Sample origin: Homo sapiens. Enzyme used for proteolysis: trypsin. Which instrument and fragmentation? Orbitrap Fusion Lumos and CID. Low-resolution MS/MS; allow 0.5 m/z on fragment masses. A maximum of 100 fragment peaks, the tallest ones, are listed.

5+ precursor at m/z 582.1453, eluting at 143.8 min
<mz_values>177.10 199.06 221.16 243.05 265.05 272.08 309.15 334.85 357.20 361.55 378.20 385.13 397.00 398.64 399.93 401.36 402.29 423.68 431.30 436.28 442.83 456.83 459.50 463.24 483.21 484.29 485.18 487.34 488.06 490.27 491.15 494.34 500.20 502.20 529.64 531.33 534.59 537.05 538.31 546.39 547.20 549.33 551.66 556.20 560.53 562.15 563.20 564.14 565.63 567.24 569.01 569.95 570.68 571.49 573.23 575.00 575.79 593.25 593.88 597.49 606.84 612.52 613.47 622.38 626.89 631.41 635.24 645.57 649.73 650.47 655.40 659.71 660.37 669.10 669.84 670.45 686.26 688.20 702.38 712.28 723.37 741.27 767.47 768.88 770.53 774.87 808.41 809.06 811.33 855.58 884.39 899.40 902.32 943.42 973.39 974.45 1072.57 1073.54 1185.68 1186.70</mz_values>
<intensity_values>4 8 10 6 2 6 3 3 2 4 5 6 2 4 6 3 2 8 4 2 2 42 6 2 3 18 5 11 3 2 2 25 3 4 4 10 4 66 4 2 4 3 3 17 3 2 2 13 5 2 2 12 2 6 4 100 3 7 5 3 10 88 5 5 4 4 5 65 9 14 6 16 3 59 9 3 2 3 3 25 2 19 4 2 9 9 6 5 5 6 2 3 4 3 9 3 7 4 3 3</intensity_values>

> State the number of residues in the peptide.
Length: 23 residues.

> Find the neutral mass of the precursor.
2905.690 Da, from (m/z − 1.00728) × 5.

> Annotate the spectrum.
  575.00 y11+++
  612.52 y12+++ +L
  645.57 y13+++ +V
  669.10 y14+++ +A
  712.28 y15+++ +E
  774.87 y17+++ +TS
  272.08 b3 +TGI
  385.13 b4 +I
  484.29 b5 +V
  973.39 b10
  487.34 b10++
  1072.57 b11 +V
  537.05 b11++
  1185.68 b12 +L
  649.73 b13++ +L
  770.53 b15++ +QL
  741.27 y16+++ or y9++
  485.18 b5 M+1
  974.45 b10 M+1
  1073.54 b11 M+1
  1186.70 b12 M+1

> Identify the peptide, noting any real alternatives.
TGIIVTTSEAVLLQLVADK(tmt)DHPK(tmt)
Posterior probability: 99%

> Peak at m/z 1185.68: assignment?
The ion observed at m/z 1185.68 is b12. It represents the first 12 residues (TGIIVTTSEAVL), charge 1+.

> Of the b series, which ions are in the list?
b3, b4, b5, b10, b11, b12, b13 and b15.